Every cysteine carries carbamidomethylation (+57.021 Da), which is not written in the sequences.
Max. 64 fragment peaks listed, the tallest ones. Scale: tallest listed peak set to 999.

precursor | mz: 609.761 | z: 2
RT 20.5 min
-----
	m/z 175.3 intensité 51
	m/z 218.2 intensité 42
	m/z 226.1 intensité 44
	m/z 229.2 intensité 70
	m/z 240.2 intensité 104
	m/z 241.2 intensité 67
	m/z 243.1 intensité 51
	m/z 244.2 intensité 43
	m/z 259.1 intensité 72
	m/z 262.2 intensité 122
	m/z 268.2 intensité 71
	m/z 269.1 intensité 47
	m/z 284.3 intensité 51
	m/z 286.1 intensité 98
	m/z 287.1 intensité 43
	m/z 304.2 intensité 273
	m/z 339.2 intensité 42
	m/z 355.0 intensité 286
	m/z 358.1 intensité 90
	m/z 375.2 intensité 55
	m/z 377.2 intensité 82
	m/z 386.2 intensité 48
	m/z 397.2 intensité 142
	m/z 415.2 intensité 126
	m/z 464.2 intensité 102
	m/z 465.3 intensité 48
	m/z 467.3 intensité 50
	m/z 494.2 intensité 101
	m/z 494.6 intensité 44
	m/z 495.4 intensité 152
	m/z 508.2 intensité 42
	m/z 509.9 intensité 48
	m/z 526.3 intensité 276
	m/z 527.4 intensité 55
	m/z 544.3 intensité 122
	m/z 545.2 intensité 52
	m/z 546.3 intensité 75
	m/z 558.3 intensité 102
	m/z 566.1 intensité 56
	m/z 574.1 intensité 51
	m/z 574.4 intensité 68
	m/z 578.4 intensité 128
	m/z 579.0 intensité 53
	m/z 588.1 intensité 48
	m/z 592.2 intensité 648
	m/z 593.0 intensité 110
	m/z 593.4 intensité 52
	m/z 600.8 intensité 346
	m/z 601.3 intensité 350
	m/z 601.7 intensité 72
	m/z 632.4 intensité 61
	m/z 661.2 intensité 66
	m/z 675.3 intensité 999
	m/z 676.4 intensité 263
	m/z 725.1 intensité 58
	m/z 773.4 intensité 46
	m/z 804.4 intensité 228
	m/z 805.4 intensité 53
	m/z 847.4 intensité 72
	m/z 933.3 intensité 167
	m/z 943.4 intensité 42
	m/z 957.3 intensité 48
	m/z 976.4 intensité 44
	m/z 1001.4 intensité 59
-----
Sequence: EGVEEPNSDSR - secure
PTMs: none | Chemical formula: C47H75N15O23 | Share of listed intensity explained: 47% | Bond coverage: 8 of 10 | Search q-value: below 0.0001 | Protein: HELP domain-containing protein (AB1Y20_018296, A0AB34JRJ7) | Species: Prymnesium parvum | Neutral mass: 1217.507 Da
Fragment matches:
y1+: 175.3
y2+: 262.2
b3-H2O+: 268.2
b3+: 286.1
y3+: 377.2
b4-H2O+: 397.2
b4+: 415.2
y4+: 464.2
y8++: 467.3
b5-H2O+: 526.3
b5-H2O+ isotope: 527.4
b5+: 544.3
b5+ isotope: 545.2
y5+: 578.4
p-H2O++: 600.8
y6+: 675.3
y6+ isotope: 676.4
y7+: 804.4
y7+ isotope: 805.4
y8+: 933.3
b9+: 957.3

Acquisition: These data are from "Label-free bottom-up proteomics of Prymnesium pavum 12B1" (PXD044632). The sample comes from Prymnesium parvum. Sample details: strain: 12B1; material: lyophilized cell pellet; extract: tryptic peptides (urea/SDS lysate). Cleaved with trypsin. Instrument: Orbitrap Fusion, CID. Fragment masses are of low resolution, good to about 0.5 m/z.